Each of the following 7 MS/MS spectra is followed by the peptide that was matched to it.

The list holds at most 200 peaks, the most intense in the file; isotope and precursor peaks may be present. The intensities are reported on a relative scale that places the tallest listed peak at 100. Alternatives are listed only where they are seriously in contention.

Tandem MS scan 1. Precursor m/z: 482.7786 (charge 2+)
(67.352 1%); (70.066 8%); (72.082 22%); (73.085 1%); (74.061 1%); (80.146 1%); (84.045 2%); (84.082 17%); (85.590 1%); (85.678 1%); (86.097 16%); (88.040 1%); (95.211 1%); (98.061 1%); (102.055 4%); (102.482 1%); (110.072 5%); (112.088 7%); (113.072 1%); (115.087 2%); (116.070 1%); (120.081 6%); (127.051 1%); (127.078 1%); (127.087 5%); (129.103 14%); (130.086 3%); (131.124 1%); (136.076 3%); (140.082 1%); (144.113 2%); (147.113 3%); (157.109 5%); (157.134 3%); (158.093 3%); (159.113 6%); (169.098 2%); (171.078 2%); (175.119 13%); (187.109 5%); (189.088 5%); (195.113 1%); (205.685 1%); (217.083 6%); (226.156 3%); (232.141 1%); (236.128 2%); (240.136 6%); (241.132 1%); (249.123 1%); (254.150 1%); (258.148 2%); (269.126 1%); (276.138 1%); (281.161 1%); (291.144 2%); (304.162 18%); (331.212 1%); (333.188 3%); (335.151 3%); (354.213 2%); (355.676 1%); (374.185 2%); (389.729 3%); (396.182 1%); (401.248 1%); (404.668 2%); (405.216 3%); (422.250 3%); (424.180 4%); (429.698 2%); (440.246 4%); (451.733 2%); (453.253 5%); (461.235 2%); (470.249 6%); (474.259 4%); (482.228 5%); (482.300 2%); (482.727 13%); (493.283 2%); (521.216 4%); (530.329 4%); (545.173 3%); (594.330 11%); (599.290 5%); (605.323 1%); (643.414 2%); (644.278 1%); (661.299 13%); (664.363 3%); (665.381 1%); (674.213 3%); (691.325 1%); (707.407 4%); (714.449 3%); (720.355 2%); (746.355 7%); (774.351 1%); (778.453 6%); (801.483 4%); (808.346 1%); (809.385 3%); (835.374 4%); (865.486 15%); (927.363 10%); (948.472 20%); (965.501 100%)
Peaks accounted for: {"147.113": "y1 +K", "422.250": "y3 +M[+15.9949]K", "493.283": "y4 +A", "594.330": "y5 +T", "707.407": "y6 +I", "354.213": "y6++", "778.453": "y7 +A", "389.729": "y7++", "865.486": "y8 +S", "187.109": "b2 +VS", "258.148": "b3 +A", "129.103": "y1-H2O", "130.086": "y1-NH3", "405.216": "y3-NH3", "530.329": "y5-CH4SO", "643.414": "y6-CH4SO", "801.483": "y8-CH4SO", "169.098": "b2-H2O", "240.136": "b3-H2O", "159.113": "a2", "72.082": "imm(V)", "74.061": "imm(T)", "84.082": "imm(K-NH3)", "86.097": "imm(L/I)", "73.085": "imm(V) 13C"}
Rank 1: VSAITAM[+15.9949]KK
Probability: 99%
Elemental formula: C41H77N11O13S | Calculated monoisotopic mass: 963.5423 Da | Precursor error: +0.4 ppm | Intensity explained: 29% | Precursor neutral mass: 963.543 Da

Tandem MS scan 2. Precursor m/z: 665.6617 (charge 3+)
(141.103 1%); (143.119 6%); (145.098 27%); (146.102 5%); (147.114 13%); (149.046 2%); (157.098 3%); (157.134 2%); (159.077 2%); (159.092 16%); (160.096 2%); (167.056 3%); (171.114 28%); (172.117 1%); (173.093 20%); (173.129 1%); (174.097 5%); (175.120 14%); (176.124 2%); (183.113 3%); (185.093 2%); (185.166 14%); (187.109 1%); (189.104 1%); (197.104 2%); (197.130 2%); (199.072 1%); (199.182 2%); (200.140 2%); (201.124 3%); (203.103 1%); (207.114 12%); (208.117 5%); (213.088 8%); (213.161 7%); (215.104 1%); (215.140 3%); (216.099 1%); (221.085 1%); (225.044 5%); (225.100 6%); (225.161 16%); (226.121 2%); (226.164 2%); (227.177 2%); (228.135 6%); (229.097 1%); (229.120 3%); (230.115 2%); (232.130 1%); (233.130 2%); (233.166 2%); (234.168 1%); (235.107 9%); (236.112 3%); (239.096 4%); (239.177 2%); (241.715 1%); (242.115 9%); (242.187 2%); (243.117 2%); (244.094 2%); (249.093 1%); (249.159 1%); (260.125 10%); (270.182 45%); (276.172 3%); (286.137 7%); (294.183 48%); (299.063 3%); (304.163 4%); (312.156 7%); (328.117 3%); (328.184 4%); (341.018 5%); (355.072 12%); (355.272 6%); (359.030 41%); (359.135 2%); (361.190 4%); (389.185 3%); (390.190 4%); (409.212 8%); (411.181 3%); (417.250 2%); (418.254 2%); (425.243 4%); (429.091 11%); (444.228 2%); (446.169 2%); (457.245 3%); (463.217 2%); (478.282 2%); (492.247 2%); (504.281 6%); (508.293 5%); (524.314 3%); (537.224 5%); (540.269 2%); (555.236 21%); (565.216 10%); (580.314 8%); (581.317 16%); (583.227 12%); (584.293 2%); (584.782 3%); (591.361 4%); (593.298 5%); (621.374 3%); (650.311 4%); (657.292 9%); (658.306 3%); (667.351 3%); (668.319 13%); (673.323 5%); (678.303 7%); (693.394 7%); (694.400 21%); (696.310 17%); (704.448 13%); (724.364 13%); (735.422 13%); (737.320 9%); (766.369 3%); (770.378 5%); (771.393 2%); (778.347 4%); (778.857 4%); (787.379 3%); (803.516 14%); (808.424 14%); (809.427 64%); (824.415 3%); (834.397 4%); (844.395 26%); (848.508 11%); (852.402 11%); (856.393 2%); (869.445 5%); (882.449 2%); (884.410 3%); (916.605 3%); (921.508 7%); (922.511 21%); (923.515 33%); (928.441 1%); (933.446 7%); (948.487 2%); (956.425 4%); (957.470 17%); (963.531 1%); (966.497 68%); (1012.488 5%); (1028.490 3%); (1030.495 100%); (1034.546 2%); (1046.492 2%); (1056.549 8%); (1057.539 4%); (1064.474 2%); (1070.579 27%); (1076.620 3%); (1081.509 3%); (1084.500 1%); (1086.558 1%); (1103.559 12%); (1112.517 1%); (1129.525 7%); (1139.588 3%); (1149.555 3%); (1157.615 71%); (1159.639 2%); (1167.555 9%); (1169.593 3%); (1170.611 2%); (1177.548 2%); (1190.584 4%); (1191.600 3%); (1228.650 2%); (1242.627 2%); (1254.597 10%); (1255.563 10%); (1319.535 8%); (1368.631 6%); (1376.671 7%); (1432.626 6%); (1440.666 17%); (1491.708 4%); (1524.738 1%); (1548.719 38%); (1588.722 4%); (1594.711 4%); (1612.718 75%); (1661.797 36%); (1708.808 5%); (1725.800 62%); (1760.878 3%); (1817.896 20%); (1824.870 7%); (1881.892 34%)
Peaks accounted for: {"147.114": "y1 +K", "294.183": "y2 +F", "409.212": "y3 +D", "657.292": "y5 +TM[+15.9949]", "770.378": "y6 +L", "933.446": "y7 +Y", "1030.495": "y8 +P", "1167.555": "y9 +H", "1254.597": "y10 +S", "1440.666": "y11 +W", "778.347": "y12++ +D", "1612.718": "y13 +G", "1725.800": "y14 +L", "1824.870": "y15 +V", "1881.892": "y16 +G", "171.114": "b2 +LG", "270.182": "b3 +V", "276.172": "y2-H2O", "492.247": "y4-CH4SO", "593.298": "y5-CH4SO", "869.445": "y7-CH4SO", "966.497": "y8-CH4SO", "1012.488": "y8-H2O", "1103.559": "y9-CH4SO", "1149.555": "y9-H2O", "1190.584": "y10-CH4SO", "1376.671": "y11-CH4SO", "1548.719": "y13-CH4SO", "1594.711": "y13-H2O", "1661.797": "y14-CH4SO", "1760.878": "y15-CH4SO", "1817.896": "y16-CH4SO", "143.119": "a2", "242.187": "a3", "359.135": "GDW internal", "411.181": "WSH internal", "446.169": "GDWS internal", "737.320": "PYLTM[+15.9949]D internal", "159.092": "imm(W)", "160.096": "imm(W) 13C", "172.117": "b2 13C"}
Rank 1: LGVLGDWSHPYLTM[+15.9949]DFK
Probability: 99%
Elemental formula: C93H135N21O26S | Calculated monoisotopic mass: 1993.9608 Da | Precursor error: +1.2 ppm | Intensity explained: 41% | Precursor neutral mass: 1993.963 Da

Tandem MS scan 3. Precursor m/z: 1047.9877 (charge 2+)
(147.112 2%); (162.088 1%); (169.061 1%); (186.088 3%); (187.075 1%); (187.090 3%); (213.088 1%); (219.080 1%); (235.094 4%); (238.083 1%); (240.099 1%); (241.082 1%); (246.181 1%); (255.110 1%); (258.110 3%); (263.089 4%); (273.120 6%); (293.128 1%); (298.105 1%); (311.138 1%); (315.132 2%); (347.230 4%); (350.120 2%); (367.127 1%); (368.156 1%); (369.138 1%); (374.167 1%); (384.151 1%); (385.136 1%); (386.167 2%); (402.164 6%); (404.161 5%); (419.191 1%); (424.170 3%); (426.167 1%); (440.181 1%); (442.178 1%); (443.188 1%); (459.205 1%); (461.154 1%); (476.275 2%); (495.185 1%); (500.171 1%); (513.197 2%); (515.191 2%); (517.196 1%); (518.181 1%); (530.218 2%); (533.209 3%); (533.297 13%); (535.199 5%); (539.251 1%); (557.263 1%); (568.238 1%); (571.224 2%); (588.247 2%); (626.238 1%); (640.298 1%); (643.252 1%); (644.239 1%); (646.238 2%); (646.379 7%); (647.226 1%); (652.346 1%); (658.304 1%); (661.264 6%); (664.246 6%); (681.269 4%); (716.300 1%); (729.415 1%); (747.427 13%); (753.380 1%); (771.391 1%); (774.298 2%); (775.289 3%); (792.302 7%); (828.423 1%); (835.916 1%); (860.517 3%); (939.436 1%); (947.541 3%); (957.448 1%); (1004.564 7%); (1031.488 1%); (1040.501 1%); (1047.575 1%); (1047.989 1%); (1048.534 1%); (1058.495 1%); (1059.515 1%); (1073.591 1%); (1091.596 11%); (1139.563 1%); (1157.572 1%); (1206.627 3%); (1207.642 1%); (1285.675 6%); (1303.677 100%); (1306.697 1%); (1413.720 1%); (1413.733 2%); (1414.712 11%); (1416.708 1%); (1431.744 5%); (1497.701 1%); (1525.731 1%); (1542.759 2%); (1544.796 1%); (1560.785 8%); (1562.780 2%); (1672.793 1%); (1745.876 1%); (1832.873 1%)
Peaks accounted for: {"147.112": "y1 +K", "246.181": "y2 +V", "347.230": "y3 +T", "476.275": "y4 +E", "533.297": "y5 +G", "646.379": "y6 +L", "747.427": "y7 +T", "860.517": "y8 +I", "947.541": "y9 +S", "1004.564": "y10 +G", "1091.596": "y11 +S", "1206.627": "y12 +D", "1303.677": "y13 +P", "652.346": "y13++", "1431.744": "y14 +Q", "1560.785": "y15 +E", "1745.876": "y17 +GQ", "1832.873": "y18 +S", "263.089": "b2 +MM", "350.120": "b3 +S", "535.199": "b5 +GQ", "664.246": "b6 +E", "792.302": "b7 +Q", "729.415": "y7-H2O", "1073.591": "y11-H2O", "1285.675": "y13-H2O", "1413.720": "y14-H2O", "1414.712": "y14-NH3", "1542.759": "y15-H2O", "835.916": "y16-H2O++", "517.196": "b5-H2O", "518.181": "b5-NH3", "646.238": "b6-H2O", "647.226": "b6-NH3", "774.298": "b7-H2O", "775.289": "b7-NH3", "235.094": "a2", "1047.989": "parent++", "186.088": "GQ internal", "213.088": "PD internal", "219.080": "MS internal", "240.099": "QE-H2O internal", "255.110": "SGQ-H2O internal", "258.110": "QE internal", "273.120": "SGQ internal", "315.132": "GQE internal", "368.156": "QEQ-H2O internal", "386.167": "QEQ internal", "402.164": "SGQE internal", "404.161": "MSGQ internal", "443.188": "GQEQ internal"}
Rank 1: MMSGQEQPDSGSITLGETVK
Probability: 99%
Elemental formula: C85H143N23O34S2 | Calculated monoisotopic mass: 2093.9609 Da | Precursor error: -0.0 ppm | Intensity explained: 78% | Precursor neutral mass: 2093.961 Da

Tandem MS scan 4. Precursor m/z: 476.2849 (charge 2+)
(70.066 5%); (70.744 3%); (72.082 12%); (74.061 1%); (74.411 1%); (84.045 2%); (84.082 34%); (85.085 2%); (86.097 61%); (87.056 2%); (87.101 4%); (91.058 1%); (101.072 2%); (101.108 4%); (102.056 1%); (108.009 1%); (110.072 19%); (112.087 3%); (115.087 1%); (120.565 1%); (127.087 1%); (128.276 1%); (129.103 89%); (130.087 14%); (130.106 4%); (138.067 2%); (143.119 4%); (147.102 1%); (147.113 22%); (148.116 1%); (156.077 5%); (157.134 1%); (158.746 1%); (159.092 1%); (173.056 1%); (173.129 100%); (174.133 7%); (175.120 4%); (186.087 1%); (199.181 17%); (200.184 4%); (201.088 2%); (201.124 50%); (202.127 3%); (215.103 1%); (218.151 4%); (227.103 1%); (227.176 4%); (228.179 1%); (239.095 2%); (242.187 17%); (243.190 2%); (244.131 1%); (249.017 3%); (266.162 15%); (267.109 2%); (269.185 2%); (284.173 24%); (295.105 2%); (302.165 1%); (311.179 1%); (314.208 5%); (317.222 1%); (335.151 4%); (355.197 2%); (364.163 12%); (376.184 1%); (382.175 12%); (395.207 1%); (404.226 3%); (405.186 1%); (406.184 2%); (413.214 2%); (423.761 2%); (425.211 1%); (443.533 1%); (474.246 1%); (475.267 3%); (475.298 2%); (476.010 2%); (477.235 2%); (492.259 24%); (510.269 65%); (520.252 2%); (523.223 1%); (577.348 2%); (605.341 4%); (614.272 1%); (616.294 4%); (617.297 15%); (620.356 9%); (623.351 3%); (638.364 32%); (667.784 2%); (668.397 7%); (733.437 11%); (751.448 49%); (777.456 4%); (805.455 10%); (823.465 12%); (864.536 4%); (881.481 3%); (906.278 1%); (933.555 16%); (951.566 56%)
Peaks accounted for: {"147.113": "y1 +K", "284.173": "y2 +H", "413.214": "y3 +E", "510.269": "y4 +P", "638.364": "y5 +K", "751.448": "y6 +L", "864.536": "y7 +L", "201.124": "b2 +SL", "314.208": "b3 +L", "668.397": "b6 +KPE", "805.455": "b7 +H", "129.103": "y1-H2O", "130.087": "y1-NH3", "266.162": "y2-H2O", "395.207": "y3-H2O", "492.259": "y4-H2O", "620.356": "y5-H2O", "733.437": "y6-H2O", "423.761": "y7-H2O++", "173.129": "a2", "951.566": "parent", "199.181": "LL-CO internal", "227.103": "PE internal", "227.176": "LL internal", "242.187": "LK internal", "267.109": "EH internal", "355.197": "KPE internal", "364.163": "PEH internal", "70.066": "imm(P)", "84.045": "imm(E-H2O)", "84.082": "imm(K-NH3)", "86.097": "imm(L/I)", "101.108": "imm(K)", "102.056": "imm(E)", "110.072": "imm(H)", "85.085": "imm(K-NH3) 13C", "87.101": "imm(L/I) 13C", "130.106": "y1-H2O 13C", "148.116": "y1 13C", "174.133": "a2 13C", "200.184": "LL-CO internal 13C", "202.127": "b2 13C", "228.179": "LL internal 13C", "243.190": "LK internal 13C"}
Rank 1: SLLKPEHK
Probability: 99%
Elemental formula: C43H74N12O12 | Calculated monoisotopic mass: 950.5549 Da | Precursor error: +0.3 ppm | Intensity explained: 82% | Precursor neutral mass: 950.555 Da

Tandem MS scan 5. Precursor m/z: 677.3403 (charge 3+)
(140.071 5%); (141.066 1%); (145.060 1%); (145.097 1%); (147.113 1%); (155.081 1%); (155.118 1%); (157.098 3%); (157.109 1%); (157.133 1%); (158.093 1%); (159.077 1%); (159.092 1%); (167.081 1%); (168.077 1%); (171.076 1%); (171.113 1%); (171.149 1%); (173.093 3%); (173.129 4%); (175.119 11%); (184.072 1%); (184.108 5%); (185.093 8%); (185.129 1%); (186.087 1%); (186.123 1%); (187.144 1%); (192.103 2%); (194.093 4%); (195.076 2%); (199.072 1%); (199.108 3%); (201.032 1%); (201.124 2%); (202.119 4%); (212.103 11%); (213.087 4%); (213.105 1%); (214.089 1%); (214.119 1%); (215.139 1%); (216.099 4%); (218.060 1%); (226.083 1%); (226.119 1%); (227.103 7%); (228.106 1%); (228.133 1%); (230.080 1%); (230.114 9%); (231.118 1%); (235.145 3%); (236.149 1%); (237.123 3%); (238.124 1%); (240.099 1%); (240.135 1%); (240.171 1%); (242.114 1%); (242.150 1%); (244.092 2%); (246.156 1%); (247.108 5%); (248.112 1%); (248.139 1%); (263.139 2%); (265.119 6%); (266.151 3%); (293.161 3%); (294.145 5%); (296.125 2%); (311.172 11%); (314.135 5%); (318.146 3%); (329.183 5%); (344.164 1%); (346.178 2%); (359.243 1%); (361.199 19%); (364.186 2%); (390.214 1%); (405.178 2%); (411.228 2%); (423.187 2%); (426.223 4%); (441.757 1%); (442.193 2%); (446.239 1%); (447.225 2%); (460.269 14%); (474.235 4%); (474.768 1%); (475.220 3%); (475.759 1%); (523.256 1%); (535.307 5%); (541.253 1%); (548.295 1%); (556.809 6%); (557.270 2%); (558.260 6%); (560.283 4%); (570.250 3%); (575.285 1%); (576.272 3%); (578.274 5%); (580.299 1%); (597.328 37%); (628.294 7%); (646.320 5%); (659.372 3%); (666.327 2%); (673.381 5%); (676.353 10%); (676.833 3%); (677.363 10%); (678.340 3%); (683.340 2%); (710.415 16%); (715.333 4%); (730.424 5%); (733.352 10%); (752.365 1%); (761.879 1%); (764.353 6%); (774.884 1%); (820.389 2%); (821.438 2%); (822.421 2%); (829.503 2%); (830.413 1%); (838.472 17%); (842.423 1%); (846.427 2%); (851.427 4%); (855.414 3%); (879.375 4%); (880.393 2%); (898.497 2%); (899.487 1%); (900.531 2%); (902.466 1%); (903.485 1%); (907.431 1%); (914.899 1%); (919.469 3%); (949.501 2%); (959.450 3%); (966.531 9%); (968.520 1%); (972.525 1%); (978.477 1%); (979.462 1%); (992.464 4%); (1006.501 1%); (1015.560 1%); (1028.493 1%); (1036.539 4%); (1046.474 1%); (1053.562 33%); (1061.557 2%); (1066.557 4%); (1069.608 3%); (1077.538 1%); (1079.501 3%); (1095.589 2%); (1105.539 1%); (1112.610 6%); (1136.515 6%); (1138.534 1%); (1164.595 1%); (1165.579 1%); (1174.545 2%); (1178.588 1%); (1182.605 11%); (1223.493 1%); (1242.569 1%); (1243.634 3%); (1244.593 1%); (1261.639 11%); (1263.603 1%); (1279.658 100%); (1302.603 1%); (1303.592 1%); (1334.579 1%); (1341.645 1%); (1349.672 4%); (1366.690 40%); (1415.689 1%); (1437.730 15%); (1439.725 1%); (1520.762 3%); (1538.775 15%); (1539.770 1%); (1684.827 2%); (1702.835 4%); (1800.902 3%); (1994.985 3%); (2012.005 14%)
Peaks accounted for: {"175.119": "y1 +R", "361.199": "y2 +W", "460.269": "y3 +V", "597.328": "y4 +H", "710.415": "y5 +I", "838.472": "y6 +Q", "966.531": "y7 +Q", "1053.562": "y8 +S", "1182.605": "y9 +E", "1279.658": "y10 +P", "1366.690": "y11 +S", "1437.730": "y12 +A", "1538.775": "y13 +T", "851.427": "y14++ +Y", "1800.902": "y15 +V", "230.114": "b2 +QT", "329.183": "b3 +V", "157.109": "y1-H2O", "158.093": "y1-NH3", "580.299": "y4-NH3", "821.438": "y6-NH3", "411.228": "y6-NH3++", "949.501": "y7-NH3", "1036.539": "y8-NH3", "1164.595": "y9-H2O", "1165.579": "y9-NH3", "1261.639": "y10-H2O", "1349.672": "y11-NH3", "1520.762": "y13-H2O", "1684.827": "y14-NH3", "842.423": "y14-H2O++", "212.103": "b2-H2O", "213.087": "b2-NH3", "311.172": "b3-H2O", "474.235": "b4-H2O", "475.220": "b4-NH3", "575.285": "b5-H2O", "576.272": "b5-NH3", "646.320": "b6-H2O", "733.352": "b7-H2O", "830.413": "b8-H2O", "959.450": "b9-H2O", "1046.474": "b10-H2O", "1174.545": "b11-H2O", "1302.603": "b12-H2O", "1415.689": "b13-H2O", "202.119": "a2", "141.066": "AS-H2O internal", "145.097": "TA-CO internal", "155.081": "TA-H2O internal", "157.098": "SP-CO internal", "159.077": "AS internal", "167.081": "SP-H2O internal", "173.093": "TA internal", "173.129": "TV-CO internal", "185.093": "SP internal", "199.108": "PE-CO internal", "201.124": "TV internal", "216.099": "SQ internal", "227.103": "PE internal", "235.145": "VY-CO internal", "237.123": "YT-CO internal", "242.150": "QI internal", "247.108": "YT-H2O internal", "263.139": "VY internal", "265.119": "YT internal", "296.125": "SPE-H2O internal", "314.135": "SPE internal", "346.178": "TVY-H2O internal", "364.186": "TVY internal", "423.187": "YTAS internal", "442.193": "PESQ internal", "570.250": "PESQQ internal", "683.340": "PESQQI internal", "159.092": "imm(W)", "213.105": "b2-H2O 13C", "214.089": "b2-NH3 13C", "228.106": "PE internal 13C", "231.118": "b2 13C", "236.149": "VY-CO internal 13C", "238.124": "YT-CO internal 13C", "248.112": "YT-H2O internal 13C", "1539.770": "y13 13C"}
Rank 1: QTVYTASPESQQIHVWR
Probability: 99%
Elemental formula: C90H136N26O28 | Calculated monoisotopic mass: 2029.0017 Da | Precursor error: -1.3 ppm | Intensity explained: 68% | Precursor neutral mass: 2028.999 Da

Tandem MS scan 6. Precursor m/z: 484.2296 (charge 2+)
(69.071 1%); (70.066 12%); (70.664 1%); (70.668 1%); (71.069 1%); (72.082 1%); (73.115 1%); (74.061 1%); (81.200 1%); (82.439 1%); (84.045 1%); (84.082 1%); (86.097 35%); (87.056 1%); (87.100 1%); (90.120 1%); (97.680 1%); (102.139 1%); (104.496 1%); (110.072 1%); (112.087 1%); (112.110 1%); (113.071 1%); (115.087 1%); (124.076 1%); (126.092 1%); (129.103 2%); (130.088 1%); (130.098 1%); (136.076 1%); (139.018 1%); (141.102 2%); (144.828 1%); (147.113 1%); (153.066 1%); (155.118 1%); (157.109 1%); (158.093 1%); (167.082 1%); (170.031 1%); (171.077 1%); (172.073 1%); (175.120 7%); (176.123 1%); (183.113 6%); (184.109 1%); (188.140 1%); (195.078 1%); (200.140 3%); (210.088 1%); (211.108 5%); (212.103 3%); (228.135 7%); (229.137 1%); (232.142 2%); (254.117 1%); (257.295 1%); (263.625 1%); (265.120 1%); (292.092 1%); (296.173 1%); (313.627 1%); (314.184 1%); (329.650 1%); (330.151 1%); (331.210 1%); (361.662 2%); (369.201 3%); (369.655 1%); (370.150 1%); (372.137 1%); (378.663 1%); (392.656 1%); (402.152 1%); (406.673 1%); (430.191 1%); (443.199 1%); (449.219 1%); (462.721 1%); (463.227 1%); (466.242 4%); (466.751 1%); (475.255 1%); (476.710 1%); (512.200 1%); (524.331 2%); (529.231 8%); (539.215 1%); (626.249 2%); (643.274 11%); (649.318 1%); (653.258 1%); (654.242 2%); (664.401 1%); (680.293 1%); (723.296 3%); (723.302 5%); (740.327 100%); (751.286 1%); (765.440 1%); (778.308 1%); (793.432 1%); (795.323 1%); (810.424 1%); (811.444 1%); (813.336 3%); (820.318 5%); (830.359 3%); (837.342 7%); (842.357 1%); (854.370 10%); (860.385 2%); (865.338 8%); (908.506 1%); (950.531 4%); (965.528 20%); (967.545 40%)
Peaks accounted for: {"175.120": "y1 +R", "232.142": "y2 +G", "369.201": "y3 +H", "529.231": "y4 +C[+57.0215]", "265.120": "y4++", "643.274": "y5 +N", "740.327": "y6 +P", "854.370": "y7 +N", "228.135": "b2 +IN", "157.109": "y1-H2O", "158.093": "y1-NH3", "512.200": "y4-NH3", "626.249": "y5-NH3", "313.627": "y5-NH3++", "723.302": "y6-NH3", "837.342": "y7-NH3", "211.108": "b2-NH3", "200.140": "a2", "184.109": "NP-CO internal", "212.103": "NP internal", "372.137": "PNC[+57.0215] internal", "70.066": "imm(P)", "86.097": "imm(L/I)", "87.056": "imm(N)", "110.072": "imm(H)", "112.087": "imm(R-NH3)", "71.069": "imm(P) 13C", "87.100": "imm(L/I) 13C", "176.123": "y1 13C", "229.137": "b2 13C"}
Rank 1: INPNC[+57.0215]HGR
Probability: 99%
Elemental formula: C38H62N16O12S | Calculated monoisotopic mass: 966.4454 Da | Precursor error: -0.8 ppm | Intensity explained: 61% | Precursor neutral mass: 966.445 Da

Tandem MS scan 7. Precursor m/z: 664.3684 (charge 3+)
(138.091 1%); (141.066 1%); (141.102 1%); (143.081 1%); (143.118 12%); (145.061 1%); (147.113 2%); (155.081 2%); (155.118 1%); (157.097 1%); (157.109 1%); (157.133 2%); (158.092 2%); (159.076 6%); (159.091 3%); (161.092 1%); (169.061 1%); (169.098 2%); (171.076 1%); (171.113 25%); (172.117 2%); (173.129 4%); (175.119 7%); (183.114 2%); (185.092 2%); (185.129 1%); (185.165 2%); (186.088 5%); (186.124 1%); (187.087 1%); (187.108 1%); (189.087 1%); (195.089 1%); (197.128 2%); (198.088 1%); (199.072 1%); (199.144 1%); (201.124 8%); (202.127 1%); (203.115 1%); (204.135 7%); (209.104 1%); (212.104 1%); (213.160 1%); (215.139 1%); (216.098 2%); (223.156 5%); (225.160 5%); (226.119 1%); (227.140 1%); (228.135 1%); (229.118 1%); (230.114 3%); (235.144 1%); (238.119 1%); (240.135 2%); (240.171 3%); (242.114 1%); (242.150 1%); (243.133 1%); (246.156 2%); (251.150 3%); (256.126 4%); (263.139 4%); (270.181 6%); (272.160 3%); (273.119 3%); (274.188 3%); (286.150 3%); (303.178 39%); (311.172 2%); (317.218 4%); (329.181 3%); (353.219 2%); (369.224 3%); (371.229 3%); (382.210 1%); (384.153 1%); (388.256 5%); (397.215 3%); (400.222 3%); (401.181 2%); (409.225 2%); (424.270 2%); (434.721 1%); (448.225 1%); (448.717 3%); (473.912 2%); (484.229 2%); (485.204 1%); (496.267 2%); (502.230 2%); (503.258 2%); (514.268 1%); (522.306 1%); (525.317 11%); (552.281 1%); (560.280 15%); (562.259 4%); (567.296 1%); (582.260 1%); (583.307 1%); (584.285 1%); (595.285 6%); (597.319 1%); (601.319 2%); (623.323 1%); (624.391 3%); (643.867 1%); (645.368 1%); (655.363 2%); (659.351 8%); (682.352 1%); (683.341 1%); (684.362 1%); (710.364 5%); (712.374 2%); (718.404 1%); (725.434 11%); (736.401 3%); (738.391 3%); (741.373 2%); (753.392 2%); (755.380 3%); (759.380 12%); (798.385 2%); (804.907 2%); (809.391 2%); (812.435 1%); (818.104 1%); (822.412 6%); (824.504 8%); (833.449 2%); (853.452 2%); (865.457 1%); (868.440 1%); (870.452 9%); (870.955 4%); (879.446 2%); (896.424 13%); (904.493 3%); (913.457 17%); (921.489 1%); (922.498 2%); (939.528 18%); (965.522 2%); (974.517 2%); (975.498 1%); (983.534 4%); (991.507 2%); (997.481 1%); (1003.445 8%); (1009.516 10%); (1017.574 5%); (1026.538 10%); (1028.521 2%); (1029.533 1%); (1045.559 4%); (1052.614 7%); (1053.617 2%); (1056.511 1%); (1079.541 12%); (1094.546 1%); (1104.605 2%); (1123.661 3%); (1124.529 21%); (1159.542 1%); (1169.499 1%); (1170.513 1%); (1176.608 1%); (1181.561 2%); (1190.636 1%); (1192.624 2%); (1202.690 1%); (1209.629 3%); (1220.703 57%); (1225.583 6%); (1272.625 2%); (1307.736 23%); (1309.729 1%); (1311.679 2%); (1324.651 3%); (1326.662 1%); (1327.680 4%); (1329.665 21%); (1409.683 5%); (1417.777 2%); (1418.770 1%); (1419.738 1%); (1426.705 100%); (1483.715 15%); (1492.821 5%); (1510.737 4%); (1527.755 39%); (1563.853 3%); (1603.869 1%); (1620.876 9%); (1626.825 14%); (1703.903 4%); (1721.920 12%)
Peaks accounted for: {"147.113": "y1 +K", "204.135": "y2 +G", "317.218": "y3 +I", "388.256": "y4 +A", "525.317": "y5 +H", "725.434": "y7 +TV", "824.504": "y8 +V", "939.528": "y9 +D", "1052.614": "y10 +L", "1220.703": "y12 +PA", "1307.736": "y13 +S", "718.404": "y14++ +Q", "1492.821": "y15 +G", "1563.853": "y16 +A", "1620.876": "y17 +G", "1721.920": "y18 +T", "171.113": "b2 +VA", "270.181": "b3 +V", "371.229": "b4 +T", "186.124": "y2-H2O", "187.108": "y2-NH3", "922.498": "y9-NH3", "1202.690": "y12-H2O", "645.368": "y13-H2O++", "1417.777": "y14-H2O", "1703.903": "y18-H2O", "353.219": "b4-H2O", "753.392": "b9-H2O", "921.489": "b11-H2O", "143.118": "a2", "186.088": "GAG internal", "212.104": "TGA-H2O internal", "230.114": "TGA internal", "242.150": "AIG internal", "272.160": "AVT internal", "273.119": "GQS internal", "329.181": "AVTG internal", "172.117": "b2 13C", "1053.617": "y10 13C", "1418.770": "y14-H2O 13C"}
Rank 1: VAVTGAGQSPALDVTVHAIGK
Probability: 99%
Elemental formula: C87H147N25O28 | Calculated monoisotopic mass: 1990.0847 Da | Precursor error: -0.7 ppm | Intensity explained: 30% | Precursor neutral mass: 1990.083 Da

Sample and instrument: Source species: Enterobacter cloacae. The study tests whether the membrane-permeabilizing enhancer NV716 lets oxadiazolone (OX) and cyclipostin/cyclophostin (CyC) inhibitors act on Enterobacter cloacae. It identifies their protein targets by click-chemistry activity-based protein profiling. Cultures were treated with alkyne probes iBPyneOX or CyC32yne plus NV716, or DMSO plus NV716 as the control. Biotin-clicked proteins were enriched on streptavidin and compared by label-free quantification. The protease used was trypsin. Instrument used: Q Exactive Plus. The peak lists were processed by MaxQuant, which moves fragments of known charge to their 1+ m/z.